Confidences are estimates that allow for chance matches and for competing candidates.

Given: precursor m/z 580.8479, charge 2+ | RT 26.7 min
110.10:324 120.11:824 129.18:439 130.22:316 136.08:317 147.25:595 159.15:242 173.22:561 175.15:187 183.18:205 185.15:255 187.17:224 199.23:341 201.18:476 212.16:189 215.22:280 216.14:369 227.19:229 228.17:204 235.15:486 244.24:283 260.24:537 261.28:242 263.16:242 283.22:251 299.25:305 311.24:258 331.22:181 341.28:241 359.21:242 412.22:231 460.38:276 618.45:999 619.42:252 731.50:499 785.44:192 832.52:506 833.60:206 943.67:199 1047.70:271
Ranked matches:
* LSQTIGTSILK	99%
PTMs: none
Calculated mass: 1159.6812 Da
Precursor error: +0.0 ppm
Explained intensity: 48%
Bonds covered: 8 of 10
Protein: Syntaxin-7 (412816, A0A7M7GXH1)
Protein positions: 22-32
Taxon: Apis mellifera
Stretches of unproven order: G6-T7, S8-I9
Identified fragments: 618.45: y6, 147.25: y1, 173.22: a2, 260.24: y2, 832.52: y8, 731.50: y7, 201.18: b2, 129.18: y1-H2O, 460.38: y4, 1047.70: y10, 311.24: b3-H2O, 619.42: y6 isotope, 412.22: b4-H2O, 833.60: y8 isotope, 183.18: b2-H2O, 943.67: y9-NH3

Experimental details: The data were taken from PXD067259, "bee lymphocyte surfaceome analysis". Sample: Apis mellifera. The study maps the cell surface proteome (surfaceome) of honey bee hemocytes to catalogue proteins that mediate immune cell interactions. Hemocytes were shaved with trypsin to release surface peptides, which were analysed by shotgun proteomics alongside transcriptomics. Recorded for this sample: material: hemocytes; extract: cell-surface tryptic shaving peptides. Digestion was done with trypsin. Peptides were fragmented with HCD and the spectra were recorded on Orbitrap Exploris 240. Fragment tolerance: 0.5 m/z.